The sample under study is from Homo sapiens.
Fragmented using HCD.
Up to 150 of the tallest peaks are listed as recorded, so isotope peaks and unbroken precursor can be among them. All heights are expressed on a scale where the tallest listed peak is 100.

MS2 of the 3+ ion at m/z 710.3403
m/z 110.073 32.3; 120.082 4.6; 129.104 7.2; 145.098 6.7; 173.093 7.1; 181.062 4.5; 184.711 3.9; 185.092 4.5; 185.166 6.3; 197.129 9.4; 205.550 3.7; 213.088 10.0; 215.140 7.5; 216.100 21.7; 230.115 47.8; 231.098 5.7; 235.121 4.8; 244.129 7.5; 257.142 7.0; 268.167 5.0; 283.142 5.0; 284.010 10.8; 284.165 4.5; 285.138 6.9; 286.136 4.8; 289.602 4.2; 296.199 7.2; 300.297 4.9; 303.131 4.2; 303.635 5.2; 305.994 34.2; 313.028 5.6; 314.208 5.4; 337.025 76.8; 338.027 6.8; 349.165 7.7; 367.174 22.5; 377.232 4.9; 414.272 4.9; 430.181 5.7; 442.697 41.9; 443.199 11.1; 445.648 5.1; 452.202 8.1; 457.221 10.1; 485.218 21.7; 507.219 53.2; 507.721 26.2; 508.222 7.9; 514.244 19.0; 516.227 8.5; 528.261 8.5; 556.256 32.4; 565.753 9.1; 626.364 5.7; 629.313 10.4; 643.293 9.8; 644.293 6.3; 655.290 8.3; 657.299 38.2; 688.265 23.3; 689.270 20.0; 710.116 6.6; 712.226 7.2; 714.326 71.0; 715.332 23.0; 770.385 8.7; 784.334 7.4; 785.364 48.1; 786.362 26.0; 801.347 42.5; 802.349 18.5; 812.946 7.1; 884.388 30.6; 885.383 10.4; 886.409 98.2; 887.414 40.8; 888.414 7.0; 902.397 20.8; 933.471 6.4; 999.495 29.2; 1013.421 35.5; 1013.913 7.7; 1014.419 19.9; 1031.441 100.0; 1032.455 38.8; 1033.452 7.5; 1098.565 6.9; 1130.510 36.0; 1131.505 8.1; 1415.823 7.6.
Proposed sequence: PANM[+15.9949]EELTEVITAAEFHPN
Confidence in the match: confident, 99%
Chemical formula: C92H141N23O33S
Protein match: Serine/threonine-protein phosphatase 2A 55 kDa regulatory subunit B alpha isoform (PPP2R2A, P63151)
Organism: Homo sapiens
Neutral mass: 2127.999 Da
Residues the ladder does not order: P1-N3, P18-N19
Fragment matches:
110.073 → H immonium
120.082 → F immonium
145.098 → internal-TA-CO
173.093 → internal-TA
197.129 → internal-LT-H2O
213.088 → y2-NH3
215.140 → internal-LT
230.115 → y2
231.098 → internal-TE
235.121 → internal-HP
244.129 → internal-TAA
257.142 → internal-FH-CO
283.142 → b3
285.138 → internal-FH
296.199 → internal-VIT-H2O
314.208 → internal-VIT
349.165 → y3-H2O
367.174 → y3
430.181 → b4
485.218 → internal-AEFH
514.244 → y4
643.293 → y5
644.293 → y5 isotope
688.265 → b6
689.270 → b6 isotope
714.326 → y6
715.332 → y6 isotope
785.364 → y7
786.362 → y7 isotope
801.347 → b7
802.349 → b7 isotope
884.388 → b8-H2O
886.409 → y8
887.414 → y8 isotope
888.414 → y8 2nd isotope
902.397 → b8
999.495 → y9
1013.421 → b9-H2O
1014.419 → b9-H2O isotope
1031.441 → b9
1098.565 → y10
1130.510 → b10
1131.505 → b10 isotope